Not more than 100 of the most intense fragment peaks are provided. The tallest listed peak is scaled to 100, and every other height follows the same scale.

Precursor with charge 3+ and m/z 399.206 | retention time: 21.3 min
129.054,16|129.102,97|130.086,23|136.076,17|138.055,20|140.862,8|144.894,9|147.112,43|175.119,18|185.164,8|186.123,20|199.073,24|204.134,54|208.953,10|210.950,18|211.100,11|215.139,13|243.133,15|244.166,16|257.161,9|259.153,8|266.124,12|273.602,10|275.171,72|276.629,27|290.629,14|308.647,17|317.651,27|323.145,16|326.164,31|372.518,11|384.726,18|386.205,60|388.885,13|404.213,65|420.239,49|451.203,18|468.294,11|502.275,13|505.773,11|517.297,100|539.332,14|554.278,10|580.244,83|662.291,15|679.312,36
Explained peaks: y1-H2O at 129.102 | y1-NH3 at 130.086 | y1 at 147.112 | y2-H2O at 186.123 | y2 at 204.134 | int LE-CO at 215.139 | int LE at 243.133 | y3-H2O at 257.161 | y5^2+ at 259.153 | int HQ at 266.124 | y3 at 275.171 | b5^2+ at 290.629 | b3 at 323.145 | y4-H2O at 386.205 | y4 at 404.213 | b4 at 451.203 | y9^2+ at 505.773 | y5 at 517.297 | y10-NH3^2+ at 554.278 | b5 at 580.244 | b6-NH3 at 662.291 | b6 at 679.312
Possible peptides:
#1 ANHQEVLEAGK, very high
Modifications: none
Calculated mass: 1194.5993 Da
Bond coverage: 9 of 10
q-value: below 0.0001
Precursor neutral mass: 1194.596 Da
Residues whose order the peaks leave open: A1-N2

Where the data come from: Taxon: Cricetulus griseus. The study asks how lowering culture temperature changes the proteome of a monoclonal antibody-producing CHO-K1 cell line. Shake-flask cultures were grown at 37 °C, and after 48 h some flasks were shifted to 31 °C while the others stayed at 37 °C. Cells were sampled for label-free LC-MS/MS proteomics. Sample details: strain: CHO-K1 (monoclonal antibody producing); material: cells; medium: SFM-II; treatment: temperature shift to 31 °C. Digested with trypsin. Setup: Orbitrap Eclipse, HCD.